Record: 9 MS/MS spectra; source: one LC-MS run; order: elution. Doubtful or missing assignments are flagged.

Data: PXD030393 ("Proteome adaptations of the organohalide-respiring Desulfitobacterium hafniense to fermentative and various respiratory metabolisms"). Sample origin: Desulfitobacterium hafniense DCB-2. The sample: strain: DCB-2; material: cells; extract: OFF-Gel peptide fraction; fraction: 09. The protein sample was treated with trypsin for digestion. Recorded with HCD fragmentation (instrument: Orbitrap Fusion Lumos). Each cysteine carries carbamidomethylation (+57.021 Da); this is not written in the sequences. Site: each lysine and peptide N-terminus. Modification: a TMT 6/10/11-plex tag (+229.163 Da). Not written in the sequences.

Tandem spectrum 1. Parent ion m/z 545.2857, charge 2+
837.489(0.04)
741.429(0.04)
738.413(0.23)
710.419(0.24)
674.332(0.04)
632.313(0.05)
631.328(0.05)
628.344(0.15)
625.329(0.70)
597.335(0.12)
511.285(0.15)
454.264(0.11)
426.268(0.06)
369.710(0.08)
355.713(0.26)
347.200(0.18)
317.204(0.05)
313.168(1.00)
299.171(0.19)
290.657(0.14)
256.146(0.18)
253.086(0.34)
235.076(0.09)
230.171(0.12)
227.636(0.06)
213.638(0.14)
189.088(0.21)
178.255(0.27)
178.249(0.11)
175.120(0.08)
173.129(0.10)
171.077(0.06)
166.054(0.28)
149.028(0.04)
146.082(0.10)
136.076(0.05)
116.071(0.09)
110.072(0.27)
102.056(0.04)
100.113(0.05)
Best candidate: SHGNIVSM[+15.9949]
Match probability: 99%
Molecular formula: C42[13C]4H77N12[15N]O15S | Precursor error: +7.4 ppm | Protein's organism: Desulfitobacterium hafniense | Residues whose order the peaks leave open: none
Ions assigned:
837.489(0.04) b6
741.429(0.04) ?
738.413(0.23) b5
710.419(0.24) a5
674.332(0.04) ?
632.313(0.05) ?
631.328(0.05) ?
628.344(0.15) ?
625.329(0.70) b4
597.335(0.12) a4
511.285(0.15) b3
454.264(0.11) b2
426.268(0.06) a2
369.710(0.08) b5 2+
355.713(0.26) ?
347.200(0.18) ?
317.204(0.05) b1
313.168(1.00) b4 2+
299.171(0.19) ?
290.657(0.14) ?
256.146(0.18) ?
253.086(0.34) y2
235.076(0.09) y2-H2O
230.171(0.12) whole tag
227.636(0.06) ?
213.638(0.14) ?
189.088(0.21) y2-CH4SO
178.255(0.27) ?
178.249(0.11) ?
175.120(0.08) ?
173.129(0.10) ?
171.077(0.06) ?
166.054(0.28) y1
149.028(0.04) ?
146.082(0.10) ?
136.076(0.05) ?
116.071(0.09) ?
110.072(0.27) imm. H
102.056(0.04) y1-CH4SO
100.113(0.05) ?

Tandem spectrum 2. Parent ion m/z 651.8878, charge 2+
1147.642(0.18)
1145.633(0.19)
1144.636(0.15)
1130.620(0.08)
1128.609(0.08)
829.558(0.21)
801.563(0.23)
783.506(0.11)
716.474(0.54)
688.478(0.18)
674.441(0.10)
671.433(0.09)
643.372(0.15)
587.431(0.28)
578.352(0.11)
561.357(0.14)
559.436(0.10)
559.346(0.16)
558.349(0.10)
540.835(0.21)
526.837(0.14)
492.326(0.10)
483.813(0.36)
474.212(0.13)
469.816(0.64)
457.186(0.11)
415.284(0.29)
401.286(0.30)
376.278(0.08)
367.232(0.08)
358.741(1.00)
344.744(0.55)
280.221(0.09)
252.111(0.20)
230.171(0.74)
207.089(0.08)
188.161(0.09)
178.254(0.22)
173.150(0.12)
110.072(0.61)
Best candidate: KEIHNGF
Match probability: 98%
Molecular formula: C54[13C]8H97N13[15N]2O15 | Precursor error: +8.7 ppm | Protein's organism: Desulfitobacterium hafniense | Residues whose order the peaks leave open: G6-F7
Ions assigned:
1147.642(0.18) ?
1145.633(0.19) ?
1144.636(0.15) ?
1130.620(0.08) ?
1128.609(0.08) ?
829.558(0.21) b3
801.563(0.23) a3
783.506(0.11) ?
716.474(0.54) b2
688.478(0.18) a2
674.441(0.10) ?
671.433(0.09) ?
643.372(0.15) precursor-NH3 2+
587.431(0.28) b1
578.352(0.11) ?
561.357(0.14) ?
559.436(0.10) a1
559.346(0.16) ?
558.349(0.10) ?
540.835(0.21) b5 2+
526.837(0.14) ?
492.326(0.10) ?
483.813(0.36) b4 2+
474.212(0.13) y4
469.816(0.64) ?
457.186(0.11) y4-NH3
415.284(0.29) ?
401.286(0.30) ?
376.278(0.08) ?
367.232(0.08) ?
358.741(1.00) ?
344.744(0.55) ?
280.221(0.09) ?
252.111(0.20) ?
230.171(0.74) whole tag
207.089(0.08) ?
188.161(0.09) ?
178.254(0.22) ?
173.150(0.12) ?
110.072(0.61) imm. H

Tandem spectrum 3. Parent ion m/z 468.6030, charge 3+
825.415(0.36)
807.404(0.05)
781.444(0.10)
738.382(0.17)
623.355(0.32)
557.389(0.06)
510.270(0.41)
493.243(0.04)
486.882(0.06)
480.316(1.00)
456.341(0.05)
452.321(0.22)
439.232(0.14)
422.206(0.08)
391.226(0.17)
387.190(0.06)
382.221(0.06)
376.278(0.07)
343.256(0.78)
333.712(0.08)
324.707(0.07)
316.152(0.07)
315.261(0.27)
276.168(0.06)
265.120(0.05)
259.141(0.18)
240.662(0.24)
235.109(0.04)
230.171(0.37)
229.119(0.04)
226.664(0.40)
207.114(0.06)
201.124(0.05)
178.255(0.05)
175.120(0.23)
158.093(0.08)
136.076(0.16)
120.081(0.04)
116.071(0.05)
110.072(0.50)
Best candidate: LHVSDIAYTR
Match probability: 99%
Molecular formula: C60[13C]4H103N16[15N]O18 | Precursor error: +7.1 ppm | Protein's organism: Desulfitobacterium hafniense | Residues whose order the peaks leave open: none
Ions assigned:
825.415(0.36) y7
807.404(0.05) y7-H2O
781.444(0.10) b5
738.382(0.17) y6
623.355(0.32) y5
557.389(0.06) ?
510.270(0.41) y4
493.243(0.04) y4-NH3
486.882(0.06) ?
480.316(1.00) b2
456.341(0.05) ?
452.321(0.22) a2
439.232(0.14) y3
422.206(0.08) y3-NH3
391.226(0.17) b5 2+
387.190(0.06) internal-SDIA
382.221(0.06) b5-H2O 2+
376.278(0.07) ?
343.256(0.78) b1
333.712(0.08) b4 2+
324.707(0.07) b4-H2O 2+
316.152(0.07) internal-SDI
315.261(0.27) a1
276.168(0.06) y2
265.120(0.05) internal-YT
259.141(0.18) y2-NH3
240.662(0.24) b2 2+
235.109(0.04) internal-AY
230.171(0.37) whole tag
229.119(0.04) internal-DI
226.664(0.40) ?
207.114(0.06) internal-AY-CO
201.124(0.05) internal-DI-CO
178.255(0.05) ?
175.120(0.23) y1
158.093(0.08) y1-NH3
136.076(0.16) imm. Y
120.081(0.04) ?
116.071(0.05) ?
110.072(0.50) imm. H

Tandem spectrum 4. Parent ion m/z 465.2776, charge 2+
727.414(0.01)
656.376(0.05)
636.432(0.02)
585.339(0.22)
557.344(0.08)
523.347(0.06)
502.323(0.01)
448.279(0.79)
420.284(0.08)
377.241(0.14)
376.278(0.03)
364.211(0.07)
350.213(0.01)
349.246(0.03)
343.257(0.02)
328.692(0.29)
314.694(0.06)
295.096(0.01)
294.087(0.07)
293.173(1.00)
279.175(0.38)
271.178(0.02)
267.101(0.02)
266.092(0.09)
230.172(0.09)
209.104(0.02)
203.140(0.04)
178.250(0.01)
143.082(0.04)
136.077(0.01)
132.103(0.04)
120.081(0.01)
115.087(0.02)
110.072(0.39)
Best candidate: FAHAAAL
Match probability: 99%
Molecular formula: C41[13C]4H69N10[15N]O10 | Precursor error: +7.9 ppm | Protein's organism: Desulfitobacterium hafniense | Residues whose order the peaks leave open: none
Ions assigned:
727.414(0.01) b5
656.376(0.05) b4
636.432(0.02) ?
585.339(0.22) b3
557.344(0.08) a3
523.347(0.06) ?
502.323(0.01) ?
448.279(0.79) b2
420.284(0.08) a2
377.241(0.14) b1
376.278(0.03) ?
364.211(0.07) b5 2+
350.213(0.01) ?
349.246(0.03) a1
343.257(0.02) ?
328.692(0.29) b4 2+
314.694(0.06) ?
295.096(0.01) ?
294.087(0.07) ?
293.173(1.00) ?
279.175(0.38) ?
271.178(0.02) ?
267.101(0.02) ?
266.092(0.09) ?
230.172(0.09) whole tag
209.104(0.02) internal-AH
203.140(0.04) y2
178.250(0.01) ?
143.082(0.04) internal-AA
136.077(0.01) ?
132.103(0.04) y1
120.081(0.01) imm. F
115.087(0.02) internal-AA-CO
110.072(0.39) imm. H

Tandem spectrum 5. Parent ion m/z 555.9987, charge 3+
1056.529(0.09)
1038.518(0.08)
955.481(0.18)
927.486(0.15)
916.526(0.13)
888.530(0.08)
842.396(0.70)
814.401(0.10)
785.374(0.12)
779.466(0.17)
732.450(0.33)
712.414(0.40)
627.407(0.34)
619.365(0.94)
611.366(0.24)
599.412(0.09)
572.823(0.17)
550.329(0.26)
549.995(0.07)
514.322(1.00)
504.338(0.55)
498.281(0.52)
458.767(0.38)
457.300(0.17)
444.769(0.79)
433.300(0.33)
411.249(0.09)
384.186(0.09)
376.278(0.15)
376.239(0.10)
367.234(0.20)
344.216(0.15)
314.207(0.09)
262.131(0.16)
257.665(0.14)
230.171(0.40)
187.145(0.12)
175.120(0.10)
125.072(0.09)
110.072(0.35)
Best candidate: unassigned

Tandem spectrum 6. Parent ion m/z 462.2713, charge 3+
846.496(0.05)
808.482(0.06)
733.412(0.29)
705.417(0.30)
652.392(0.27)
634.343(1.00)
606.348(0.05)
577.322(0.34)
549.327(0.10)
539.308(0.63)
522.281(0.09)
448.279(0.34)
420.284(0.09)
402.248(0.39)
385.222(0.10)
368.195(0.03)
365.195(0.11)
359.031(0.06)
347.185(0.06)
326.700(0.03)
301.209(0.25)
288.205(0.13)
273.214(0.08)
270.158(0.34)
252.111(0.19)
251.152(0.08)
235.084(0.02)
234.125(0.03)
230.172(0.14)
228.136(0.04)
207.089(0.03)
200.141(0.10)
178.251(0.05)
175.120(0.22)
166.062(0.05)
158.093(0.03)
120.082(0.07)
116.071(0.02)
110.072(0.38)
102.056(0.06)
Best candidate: AFQ[+0.9840]GVIHNIR
Match probability: 99%
Molecular formula: C60[13C]4H102N17[15N]O16 | Precursor error: +6.8 ppm | Protein's organism: Desulfitobacterium hafniense | Residues whose order the peaks leave open: none
Ions assigned:
846.496(0.05) b6
808.482(0.06) y7
733.412(0.29) b5
705.417(0.30) a5
652.392(0.27) y5
634.343(1.00) b4
606.348(0.05) a4
577.322(0.34) b3
549.327(0.10) a3
539.308(0.63) y4
522.281(0.09) y4-NH3
448.279(0.34) b2
420.284(0.09) a2
402.248(0.39) y3
385.222(0.10) y3-NH3
368.195(0.03) ?
365.195(0.11) internal-IHN
359.031(0.06) ?
347.185(0.06) ?
326.700(0.03) y5 2+
301.209(0.25) b1
288.205(0.13) y2
273.214(0.08) a1
270.158(0.34) y4 2+
252.111(0.19) internal-HN
251.152(0.08) internal-IH
235.084(0.02) ?
234.125(0.03) ?
230.172(0.14) whole tag
228.136(0.04) internal-NI
207.089(0.03) ?
200.141(0.10) internal-NI-CO
178.251(0.05) ?
175.120(0.22) y1
166.062(0.05) ?
158.093(0.03) y1-NH3
120.082(0.07) imm. F
116.071(0.02) ?
110.072(0.38) imm. H
102.056(0.06) ?

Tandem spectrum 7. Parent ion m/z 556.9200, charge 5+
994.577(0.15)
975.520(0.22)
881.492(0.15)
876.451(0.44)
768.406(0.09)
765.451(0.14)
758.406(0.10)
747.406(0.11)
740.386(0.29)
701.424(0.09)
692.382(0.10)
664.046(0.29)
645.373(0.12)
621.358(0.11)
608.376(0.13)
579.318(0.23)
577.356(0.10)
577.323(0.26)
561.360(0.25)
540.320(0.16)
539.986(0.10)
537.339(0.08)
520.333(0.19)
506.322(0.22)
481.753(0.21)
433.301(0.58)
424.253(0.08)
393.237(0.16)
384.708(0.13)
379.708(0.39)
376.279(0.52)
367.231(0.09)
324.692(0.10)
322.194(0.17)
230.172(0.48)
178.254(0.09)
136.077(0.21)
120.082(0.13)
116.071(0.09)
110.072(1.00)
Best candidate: HGLACLLHEKPFAGVN[+0.9840]GSGK
Match probability: 90%
Molecular formula: C116[13C]12H205N30[15N]3O33S | Precursor error: +8.1 ppm | Protein's organism: Desulfitobacterium hafniense | Residues whose order the peaks leave open: H8-K10, P11-F12, A13-G14
Ions assigned:
994.577(0.15) b7
975.520(0.22) ?
881.492(0.15) b6
876.451(0.44) ?
768.406(0.09) b5
765.451(0.14) ?
758.406(0.10) ?
747.406(0.11) ?
740.386(0.29) ?
701.424(0.09) ?
692.382(0.10) y5
664.046(0.29) b14 3+
645.373(0.12) ?
621.358(0.11) b12 3+
608.376(0.13) b4
579.318(0.23) ?
577.356(0.10) y4
577.323(0.26) ?
561.360(0.25) ?
540.320(0.16) b10 3+ iso1
539.986(0.10) b10 3+
537.339(0.08) b3
520.333(0.19) y3
506.322(0.22) ?
481.753(0.21) ?
433.301(0.58) y2
424.253(0.08) b2
393.237(0.16) ?
384.708(0.13) b5 2+
379.708(0.39) ?
376.279(0.52) y1
367.231(0.09) b1
324.692(0.10) ?
322.194(0.17) ?
230.172(0.48) whole tag
178.254(0.09) ?
136.077(0.21) ?
120.082(0.13) imm. F
116.071(0.09) ?
110.072(1.00) imm. H

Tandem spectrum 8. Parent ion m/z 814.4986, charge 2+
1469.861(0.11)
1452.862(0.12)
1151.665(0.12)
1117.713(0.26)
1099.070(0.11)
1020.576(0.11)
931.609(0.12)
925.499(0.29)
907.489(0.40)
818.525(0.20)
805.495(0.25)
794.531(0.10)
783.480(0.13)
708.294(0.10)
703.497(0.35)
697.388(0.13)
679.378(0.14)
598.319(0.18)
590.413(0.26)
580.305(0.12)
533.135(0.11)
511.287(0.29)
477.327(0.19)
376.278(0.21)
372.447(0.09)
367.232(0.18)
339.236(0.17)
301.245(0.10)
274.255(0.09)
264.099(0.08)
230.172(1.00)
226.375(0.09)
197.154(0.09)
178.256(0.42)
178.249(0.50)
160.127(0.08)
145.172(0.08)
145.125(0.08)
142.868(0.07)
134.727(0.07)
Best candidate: H[+15.9949]QSVLDILTK
Match probability: 30%
Other possibilities: anything else, probability 70%
Ions assigned:
1469.861(0.11) ?
1452.862(0.12) ?
1151.665(0.12) b8
1117.713(0.26) y8
1099.070(0.11) ?
1020.576(0.11) b7-H2O
931.609(0.12) y6
925.499(0.29) b6
907.489(0.40) b6-H2O
818.525(0.20) y5
805.495(0.25) precursor-H2O 2+
794.531(0.10) ?
783.480(0.13) ?
708.294(0.10) ?
703.497(0.35) y4
697.388(0.13) b4
679.378(0.14) b4-H2O
598.319(0.18) b3
590.413(0.26) y3
580.305(0.12) b3-H2O
533.135(0.11) ?
511.287(0.29) b2
477.327(0.19) y2
376.278(0.21) y1
372.447(0.09) ?
367.232(0.18) ?
339.236(0.17) ?
301.245(0.10) ?
274.255(0.09) ?
264.099(0.08) ?
230.172(1.00) whole tag
226.375(0.09) ?
197.154(0.09) ?
178.256(0.42) ?
178.249(0.50) ?
160.127(0.08) ?
145.172(0.08) ?
145.125(0.08) ?
142.868(0.07) ?
134.727(0.07) ?

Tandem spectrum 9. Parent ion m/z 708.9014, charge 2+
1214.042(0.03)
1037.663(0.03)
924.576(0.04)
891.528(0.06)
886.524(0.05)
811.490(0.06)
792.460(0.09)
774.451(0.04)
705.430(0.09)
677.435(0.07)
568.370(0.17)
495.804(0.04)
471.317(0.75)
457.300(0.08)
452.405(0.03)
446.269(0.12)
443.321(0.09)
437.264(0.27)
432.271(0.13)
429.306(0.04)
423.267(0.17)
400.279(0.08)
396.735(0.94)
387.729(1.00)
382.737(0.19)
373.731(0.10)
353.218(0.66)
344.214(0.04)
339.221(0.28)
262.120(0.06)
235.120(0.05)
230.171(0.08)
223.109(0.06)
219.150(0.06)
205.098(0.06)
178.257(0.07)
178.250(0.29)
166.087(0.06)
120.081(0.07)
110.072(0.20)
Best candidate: IGAPHSVVFGGF
Match probability: 99%
Molecular formula: C65[13C]4H102N15[15N]O16 | Precursor error: +8.3 ppm | Protein's organism: Desulfitobacterium hafniense | Residues whose order the peaks leave open: I1-G2, F9-G10
Ions assigned:
1214.042(0.03) ?
1037.663(0.03) ?
924.576(0.04) ?
891.528(0.06) b7
886.524(0.05) ?
811.490(0.06) ?
792.460(0.09) b6
774.451(0.04) b6-H2O
705.430(0.09) b5
677.435(0.07) a5
568.370(0.17) b4
495.804(0.04) b8 2+
471.317(0.75) b3
457.300(0.08) ?
452.405(0.03) ?
446.269(0.12) b7 2+
443.321(0.09) a3
437.264(0.27) b7-H2O 2+
432.271(0.13) ?
429.306(0.04) ?
423.267(0.17) ?
400.279(0.08) b2
396.735(0.94) b6 2+
387.729(1.00) b6-H2O 2+
382.737(0.19) ?
373.731(0.10) ?
353.218(0.66) ?
344.214(0.04) ?
339.221(0.28) ?
262.120(0.06) y3-H2O
235.120(0.05) internal-PH
230.171(0.08) whole tag
223.109(0.06) y2
219.150(0.06) ?
205.098(0.06) y2-H2O
178.257(0.07) ?
178.250(0.29) ?
166.087(0.06) y1
120.081(0.07) imm. F
110.072(0.20) imm. H